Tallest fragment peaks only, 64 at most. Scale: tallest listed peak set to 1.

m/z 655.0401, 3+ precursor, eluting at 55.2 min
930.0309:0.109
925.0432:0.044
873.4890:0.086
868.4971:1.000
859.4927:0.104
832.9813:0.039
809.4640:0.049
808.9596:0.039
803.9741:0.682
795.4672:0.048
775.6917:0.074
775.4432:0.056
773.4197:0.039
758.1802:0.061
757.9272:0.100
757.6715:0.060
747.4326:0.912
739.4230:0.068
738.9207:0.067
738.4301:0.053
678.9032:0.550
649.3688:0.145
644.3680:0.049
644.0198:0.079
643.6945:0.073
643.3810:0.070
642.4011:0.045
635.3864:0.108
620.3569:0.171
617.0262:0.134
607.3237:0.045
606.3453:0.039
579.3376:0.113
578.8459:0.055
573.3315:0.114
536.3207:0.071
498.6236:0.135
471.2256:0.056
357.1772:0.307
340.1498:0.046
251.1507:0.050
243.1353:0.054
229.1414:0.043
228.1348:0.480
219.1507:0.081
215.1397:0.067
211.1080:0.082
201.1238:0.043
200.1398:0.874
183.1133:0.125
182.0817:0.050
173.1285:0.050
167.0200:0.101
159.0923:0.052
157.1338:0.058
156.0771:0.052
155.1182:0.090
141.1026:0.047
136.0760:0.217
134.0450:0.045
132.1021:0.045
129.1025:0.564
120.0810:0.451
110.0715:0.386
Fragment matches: y6 (642.4011); y11^2 (578.8459); y12^2 +L (635.3864); y13^2 +S (678.9032); y14^2 +H (747.4326); y15^2 +L (803.9741); y15^3 (536.3207); y16^2 +E (868.4971); y16^3 (579.3376); y17^2 +L (925.0432); y17^3 (617.0262); b2 +NL (228.1348); b3 +E (357.1772); b5 +LH (607.3237); y14-H2O^2 (738.4301); y14-NH3^2 (738.9207); y15-NH3^2 (795.4672); y16-H2O^2 (859.4927); b2-NH3 (211.1080); b3-NH3 (340.1498); a2 (200.1398); precursor-NH3^3 (649.3688); SL-CO internal (173.1285); SL-H2O internal (183.1133); SL internal (201.1238); LE-CO internal (215.1397); LE internal (243.1353); LH internal (251.1507); immonium H (110.0715); y14-NH3^2 13C (739.4230)
Putative peptide: NLELHSLSTGRLPRVVTA [fairly high, 90%]
Modified residues: none; Elemental formula: C85H147N27O26; Calculated monoisotopic mass: 1962.1011 Da; Error: -1.3 ppm; Matched intensity: 67%; Backbone bonds with an ion: 8 of 17; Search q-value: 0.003; From protein: Proteasome subunit beta type-7 (PSMB7, Q99436); Species: Homo sapiens; Residues the ladder does not order: S8-L12, P13-A18

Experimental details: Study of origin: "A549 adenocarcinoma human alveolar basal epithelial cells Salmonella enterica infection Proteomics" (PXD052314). Species listed for the study: Escherichia coli and Homo sapiens. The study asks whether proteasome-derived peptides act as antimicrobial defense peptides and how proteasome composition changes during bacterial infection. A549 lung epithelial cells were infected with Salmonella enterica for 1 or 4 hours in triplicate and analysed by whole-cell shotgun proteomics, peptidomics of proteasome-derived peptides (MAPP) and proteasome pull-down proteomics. Experimental condition: strain: A549; material: cells. Protease digestion: not performed. Tandem mass spectra were obtained on Orbitrap Exploris 480 by means of HCD fragmentation.